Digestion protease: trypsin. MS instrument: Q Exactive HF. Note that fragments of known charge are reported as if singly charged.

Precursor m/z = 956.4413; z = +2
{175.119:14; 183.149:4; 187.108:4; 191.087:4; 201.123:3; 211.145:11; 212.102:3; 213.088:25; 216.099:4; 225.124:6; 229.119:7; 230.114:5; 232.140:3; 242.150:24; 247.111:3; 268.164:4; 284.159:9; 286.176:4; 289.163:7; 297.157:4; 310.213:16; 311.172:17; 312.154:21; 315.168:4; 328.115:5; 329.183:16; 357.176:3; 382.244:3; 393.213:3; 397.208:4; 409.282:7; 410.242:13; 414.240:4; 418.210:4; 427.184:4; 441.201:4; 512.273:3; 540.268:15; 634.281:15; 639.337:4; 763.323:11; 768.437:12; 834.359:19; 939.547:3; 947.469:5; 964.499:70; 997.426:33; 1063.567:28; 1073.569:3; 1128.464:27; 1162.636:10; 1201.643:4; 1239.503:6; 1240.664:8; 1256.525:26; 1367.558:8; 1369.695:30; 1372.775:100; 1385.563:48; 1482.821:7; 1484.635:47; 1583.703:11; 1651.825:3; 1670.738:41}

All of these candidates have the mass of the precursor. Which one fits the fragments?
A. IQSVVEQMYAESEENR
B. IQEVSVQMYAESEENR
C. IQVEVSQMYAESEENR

A (IQSVVEQMYAESEENR).

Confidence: almost certain
Ions assigned:
175.119,y1
187.108,internal SV
201.123,internal VE-CO
216.099,internal QS
225.124,b2-NH3
229.119,internal VE
242.150,b2
268.164,internal SVV-H2O
286.176,internal SVV
289.163,y2
297.157,internal QSV-H2O
311.172,b3-H2O
312.154,b3-NH3
315.168,internal QSV
329.183,b3
357.176,internal VEQ
410.242,b4-H2O
418.210,y3
634.281,y5
639.337,b6-NH3
763.323,y6
834.359,y7
997.426,y8
1128.464,y9
1239.503,y10-NH3
1256.525,y10
1367.558,y11-H2O
1385.563,y11
1484.635,y12
1583.703,y13
1670.738,y14